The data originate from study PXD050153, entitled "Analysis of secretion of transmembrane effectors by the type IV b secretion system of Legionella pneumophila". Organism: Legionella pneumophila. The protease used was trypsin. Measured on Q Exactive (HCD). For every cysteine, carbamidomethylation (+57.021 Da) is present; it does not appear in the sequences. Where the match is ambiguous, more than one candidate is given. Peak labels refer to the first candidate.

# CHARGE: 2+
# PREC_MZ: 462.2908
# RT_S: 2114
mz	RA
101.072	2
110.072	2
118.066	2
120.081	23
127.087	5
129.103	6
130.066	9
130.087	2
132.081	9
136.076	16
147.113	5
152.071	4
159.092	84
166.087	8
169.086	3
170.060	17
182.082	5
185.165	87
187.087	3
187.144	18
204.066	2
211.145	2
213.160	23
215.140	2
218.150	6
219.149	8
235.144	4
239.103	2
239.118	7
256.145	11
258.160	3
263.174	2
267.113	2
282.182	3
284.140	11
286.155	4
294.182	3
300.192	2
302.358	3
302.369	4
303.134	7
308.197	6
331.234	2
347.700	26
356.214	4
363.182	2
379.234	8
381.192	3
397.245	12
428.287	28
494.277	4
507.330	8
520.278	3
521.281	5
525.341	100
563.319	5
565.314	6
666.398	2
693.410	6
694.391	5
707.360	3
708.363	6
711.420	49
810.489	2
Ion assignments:
y1 147.11
y2 218.15
y3 331.23
y4 428.29
y5 525.34
y5^2 263.17
y6 711.42
y6^2 356.21
y7 810.49
b2 213.16
y1-H2O 129.10
y1-NH3 130.09
y6-NH3 694.39
y6-NH3^2 347.70
a2 185.17
internal PL 211.15
internal WP-CO 256.15
internal VW-CO 258.16
internal PLA 282.18
internal WP 284.14
internal VW 286.16
internal PPL 308.20
internal PPLA 379.23
internal WPP 381.19
internal WPPL 494.28
Imm-W 159.09
Proposed peptide: LVWPPLAK
Confidence: 99%
Modifications: none
Chemical formula: C47H74N10O9
Calculated monoisotopic mass: 922.5640 Da
Matched intensity: 68%
Backbone bonds with an ion: 7 of 7
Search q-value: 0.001